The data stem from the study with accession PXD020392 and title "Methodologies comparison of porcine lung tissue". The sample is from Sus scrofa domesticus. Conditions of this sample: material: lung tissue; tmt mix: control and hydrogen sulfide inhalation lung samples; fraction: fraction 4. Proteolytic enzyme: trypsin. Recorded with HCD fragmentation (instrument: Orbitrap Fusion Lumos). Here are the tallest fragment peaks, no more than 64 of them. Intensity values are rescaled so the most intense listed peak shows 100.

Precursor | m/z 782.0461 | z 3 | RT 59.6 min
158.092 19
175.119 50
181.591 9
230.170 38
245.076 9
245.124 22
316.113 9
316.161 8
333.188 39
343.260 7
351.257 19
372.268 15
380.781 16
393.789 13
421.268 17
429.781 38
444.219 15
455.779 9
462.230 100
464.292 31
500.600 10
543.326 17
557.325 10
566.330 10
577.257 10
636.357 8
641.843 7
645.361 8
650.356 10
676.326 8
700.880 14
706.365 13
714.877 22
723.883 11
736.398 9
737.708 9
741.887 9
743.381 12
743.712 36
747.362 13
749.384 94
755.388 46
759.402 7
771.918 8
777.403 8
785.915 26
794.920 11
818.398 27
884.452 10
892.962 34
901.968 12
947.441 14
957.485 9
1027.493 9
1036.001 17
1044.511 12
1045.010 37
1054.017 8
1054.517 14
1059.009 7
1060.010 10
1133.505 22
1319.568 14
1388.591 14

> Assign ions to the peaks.
175.119	y1
333.188	y3
462.230	y4
577.257	y5
676.326	y6
747.362	y7
818.398	y8
947.441	y9
1133.505	y11
1319.568	y13
372.268	b2^2+
429.781	b3^2+
158.092	y1-NH3
245.124	y2-NH3
316.161	y3-NH3
444.219	y4-H2O
1388.591	y14-H3PO4
421.268	b3-NH3^2+
464.292	b4-H3PO4^2+
557.325	b6-H3PO4^2+
650.356	b8-H3PO4^2+
714.877	b9-H3PO4^2+
785.915	b11-H3PO4^2+
892.962	b13-H3PO4^2+
957.485	b14-H3PO4^2+
749.384	parent-H3PO4^3+
245.076	internal DE
316.113	internal EGE
230.170	intact tag

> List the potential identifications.
(+229.16)-K(+229.16)RDS(+79.97)GEGEEAAVDEASR, probability 0.99

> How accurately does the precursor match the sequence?
Since the calculated m/z is 782.0443, the error works out to +2.4 ppm.

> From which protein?
Leucine-rich repeat-containing protein 47 (A0A8D1ZCI9), residues 290 to 306; the same sequence is also encoded elsewhere (other genes: 3).

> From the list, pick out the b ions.
b2 and b3.

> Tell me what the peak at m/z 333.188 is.
Identity of m/z 333.188: y3 - the last 3 residues (ASR), charge 1+.